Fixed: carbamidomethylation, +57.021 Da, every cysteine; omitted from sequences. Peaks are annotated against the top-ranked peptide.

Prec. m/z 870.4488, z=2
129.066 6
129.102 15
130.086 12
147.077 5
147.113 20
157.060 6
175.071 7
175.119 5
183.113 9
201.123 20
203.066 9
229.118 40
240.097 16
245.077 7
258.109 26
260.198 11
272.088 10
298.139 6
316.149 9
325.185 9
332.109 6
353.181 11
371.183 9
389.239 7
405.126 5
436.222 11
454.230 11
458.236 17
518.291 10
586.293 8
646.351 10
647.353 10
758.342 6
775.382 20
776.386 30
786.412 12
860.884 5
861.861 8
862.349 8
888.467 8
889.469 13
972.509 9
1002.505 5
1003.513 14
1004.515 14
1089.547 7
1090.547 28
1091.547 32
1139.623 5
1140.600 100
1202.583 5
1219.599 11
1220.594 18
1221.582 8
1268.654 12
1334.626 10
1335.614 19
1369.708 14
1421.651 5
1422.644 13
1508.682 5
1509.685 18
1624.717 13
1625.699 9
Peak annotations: 175.119: y1+, 240.097: b2-H2O+, 258.109: b2+, 325.185: internal VQP, 353.181: b3-H2O+, 454.230: b4-H2O+, 458.236: y4+, 586.293: y5+, 786.412: y7+, 972.509: y9+, 1140.600: y11+, 1268.654: y12+, 1369.708: y13+
Call: EQLTQPASVTVQPGQ(+0.98)R, fairly high
PTMs: deamidation on Q15 | Theoretical neutral mass: 1738.8850 Da | Share of listed intensity explained: 30% | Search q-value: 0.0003 | Measured neutral mass: 1738.883 Da

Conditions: Species sampled: Dicentrarchus labrax. Recorded for this sample: material: blood serum. The enzyme used for digestion was trypsin. The data come from Orbitrap Exploris 480.